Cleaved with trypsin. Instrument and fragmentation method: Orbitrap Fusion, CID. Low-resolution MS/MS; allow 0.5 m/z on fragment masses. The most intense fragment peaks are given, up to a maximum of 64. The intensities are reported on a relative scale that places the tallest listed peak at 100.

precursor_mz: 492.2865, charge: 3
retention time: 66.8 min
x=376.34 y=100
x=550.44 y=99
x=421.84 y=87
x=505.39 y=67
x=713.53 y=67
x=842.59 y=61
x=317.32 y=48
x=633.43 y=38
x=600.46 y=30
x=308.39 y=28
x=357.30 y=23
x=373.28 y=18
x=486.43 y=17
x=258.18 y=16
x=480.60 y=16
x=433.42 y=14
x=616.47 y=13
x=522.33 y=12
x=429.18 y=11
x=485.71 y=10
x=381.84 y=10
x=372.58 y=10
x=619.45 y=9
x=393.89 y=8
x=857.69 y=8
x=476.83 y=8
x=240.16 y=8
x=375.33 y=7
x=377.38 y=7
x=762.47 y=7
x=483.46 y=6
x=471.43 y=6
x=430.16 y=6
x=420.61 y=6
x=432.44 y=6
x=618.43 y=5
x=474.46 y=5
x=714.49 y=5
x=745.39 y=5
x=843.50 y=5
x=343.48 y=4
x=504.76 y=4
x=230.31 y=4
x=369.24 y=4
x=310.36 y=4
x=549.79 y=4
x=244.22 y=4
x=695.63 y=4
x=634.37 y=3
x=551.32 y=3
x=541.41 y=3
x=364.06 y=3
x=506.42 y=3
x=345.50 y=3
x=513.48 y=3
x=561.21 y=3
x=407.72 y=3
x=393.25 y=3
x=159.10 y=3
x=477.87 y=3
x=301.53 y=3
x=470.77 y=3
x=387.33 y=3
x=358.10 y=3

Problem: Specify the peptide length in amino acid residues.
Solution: It has 8 residues.

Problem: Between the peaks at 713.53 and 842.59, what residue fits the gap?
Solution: The difference is 129.06, which corresponds to glutamate (E), residue mass 129.04.

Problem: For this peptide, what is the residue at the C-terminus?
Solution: The residue is lysine (K).

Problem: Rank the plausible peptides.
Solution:
1. [+229.1629]-LQELEQEK[+229.1629] | confident, 99%

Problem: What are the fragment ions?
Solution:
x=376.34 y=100 [y(1)]
x=550.44 y=99 [b(7)++]
x=421.84 y=87 [b(5)++]
x=505.39 y=67 [y(2)]
x=713.53 y=67 [b(4)]
x=842.59 y=61 [b(5)]
x=317.32 y=48 [y(3)++]
x=633.43 y=38 [y(3)]
x=600.46 y=30 [b(3)]
x=308.39 y=28 [n/a]
x=357.30 y=23 [b(4)++]
x=373.28 y=18 [n/a]
x=486.43 y=17 [n/a]
x=258.18 y=16 [n/a]
x=480.60 y=16 [n/a]
x=433.42 y=14 [n/a]
x=616.47 y=13 [y(3)-NH3]
x=522.33 y=12 [n/a]
x=429.18 y=11 [n/a]
x=485.71 y=10 [n/a]
x=381.84 y=10 [y(4)++]
x=372.58 y=10 [n/a]
x=619.45 y=9 [n/a]
x=393.89 y=8 [n/a]
x=857.69 y=8 [n/a]
x=476.83 y=8 [n/a]
x=240.16 y=8 [n/a]
x=375.33 y=7 [n/a]
x=377.38 y=7 [y(1) iso1]
x=762.47 y=7 [y(4)]
x=483.46 y=6 [n/a]
x=471.43 y=6 [b(2)]
x=430.16 y=6 [n/a]
x=420.61 y=6 [n/a]
x=432.44 y=6 [n/a]
x=618.43 y=5 [n/a]
x=474.46 y=5 [n/a]
x=714.49 y=5 [b(4) iso1]
x=745.39 y=5 [n/a]
x=843.50 y=5 [b(5) iso1]
x=343.48 y=4 [n/a]
x=504.76 y=4 [n/a]
x=230.31 y=4 [n/a]
x=369.24 y=4 [n/a]
x=310.36 y=4 [n/a]
x=549.79 y=4 [n/a]
x=244.22 y=4 [n/a]
x=695.63 y=4 [n/a]
x=634.37 y=3 [y(3) iso1]
x=551.32 y=3 [n/a]
x=541.41 y=3 [n/a]
x=364.06 y=3 [n/a]
x=506.42 y=3 [y(2) iso1]
x=345.50 y=3 [n/a]
x=513.48 y=3 [n/a]
x=561.21 y=3 [n/a]
x=407.72 y=3 [n/a]
x=393.25 y=3 [n/a]
x=159.10 y=3 [n/a]
x=477.87 y=3 [n/a]
x=301.53 y=3 [n/a]
x=470.77 y=3 [n/a]
x=387.33 y=3 [n/a]
x=358.10 y=3 [n/a]

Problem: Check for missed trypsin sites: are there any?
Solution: It has none.

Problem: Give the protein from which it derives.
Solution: Lys-63-specific deubiquitinase BRCC36-like (Brcc3dc, Q7M757), residues 273 to 280 (other genes whose proteins hold it: 1).

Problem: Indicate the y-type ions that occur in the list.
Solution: y1, y2, y3 and y4.